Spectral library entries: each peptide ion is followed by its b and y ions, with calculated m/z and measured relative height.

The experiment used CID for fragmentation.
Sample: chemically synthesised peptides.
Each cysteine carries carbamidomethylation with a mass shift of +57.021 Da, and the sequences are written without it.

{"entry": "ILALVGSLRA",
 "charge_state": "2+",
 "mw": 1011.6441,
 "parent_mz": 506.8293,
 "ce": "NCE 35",
 "MZ": [227.1754,246.1561,298.2125,358.2267,359.2401,393.7452,411.2966,446.2722,450.2873,462.3055,503.2936,510.3650,567.3865,602.3621,654.4185,715.4461,767.5026,786.4832,899.5673],
 "ab": [240,80,270,20,110,70,340,230,180,999,60,10,150,609,60,190,70,629,70],
 "assignment": ["b2+","y2+","b3+","y7++","y3+","y8++","b4+","y4+","y9++","b9++","y5+","b5+","b6+","y6+","b7+","y7+","b8+","y8+","y9+"]}

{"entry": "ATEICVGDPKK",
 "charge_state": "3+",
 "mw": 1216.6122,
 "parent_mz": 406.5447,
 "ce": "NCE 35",
 "MZ": [173.0921,186.6339,244.1474,272.6581,302.1347,322.1923,372.2605,458.7497,523.2710,544.3090,573.7948,575.2494,643.3774,674.3178],
 "ab": [152,43,22,22,11,22,54,261,999,43,141,11,11,22],
 "assignment": ["b2+","y3++","y4++","y5++","b3+","y6++","y3+","y8++","y9++","y5+","y10++","b5+","y6+","b6+"]}

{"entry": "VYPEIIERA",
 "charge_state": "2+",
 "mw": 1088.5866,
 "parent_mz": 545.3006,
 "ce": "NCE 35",
 "MZ": [246.1561,263.1390,375.1987,414.2347,488.2827,489.2344,495.7664,500.7767,601.3668,602.3184,715.4025,827.4622],
 "ab": [10,110,30,999,30,20,20,589,20,20,20,320],
 "assignment": ["y2+","b2+","y3+","y7++","y4+","b4+","y8++","b8++","y5+","b5+","b6+","y7+"]}

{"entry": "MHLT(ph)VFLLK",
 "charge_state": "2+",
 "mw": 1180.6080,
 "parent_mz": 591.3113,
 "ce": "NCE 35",
 "MZ": [260.1969,260.6783,269.1067,282.1060,373.2809,382.1907,405.1744,457.2616,461.7165,520.3494,525.7910,563.2048,619.4178,662.2731,800.4318,809.3416,913.5158,922.4257,1035.5096,1050.5747],
 "ab": [180,60,999,20,160,320,10,40,30,490,589,549,490,200,230,210,729,30,250,40],
 "assignment": ["y2+","y4++","b2+","b4++","y3+","b3+","b6++","y7++","b7++","y4+","y8++","b4+","y5+","b5+","y6+","b6+","y7+","b7+","b8+","y8+"]}